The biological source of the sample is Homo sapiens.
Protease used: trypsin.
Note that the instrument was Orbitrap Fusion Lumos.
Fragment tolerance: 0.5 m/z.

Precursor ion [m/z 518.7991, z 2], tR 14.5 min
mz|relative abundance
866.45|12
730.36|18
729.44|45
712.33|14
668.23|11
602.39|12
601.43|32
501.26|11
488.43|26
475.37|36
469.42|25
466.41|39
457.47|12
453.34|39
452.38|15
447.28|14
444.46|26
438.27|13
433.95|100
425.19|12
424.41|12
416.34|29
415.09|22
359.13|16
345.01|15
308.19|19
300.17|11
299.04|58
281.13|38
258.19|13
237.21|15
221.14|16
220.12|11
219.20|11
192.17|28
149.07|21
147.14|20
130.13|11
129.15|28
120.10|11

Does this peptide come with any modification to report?
No reportable modification.

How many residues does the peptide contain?
It contains 9 residues.

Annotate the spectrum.
488.43 y4; 601.43 y5; 729.44 y6; 866.45 y7; 433.95 y7++; 308.19 b3; 730.36 y6 isotope

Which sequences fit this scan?
LGHQLAEIR (0.98)

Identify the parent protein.
Rotatin (RTTN, Q86VV8), residues 10 to 18.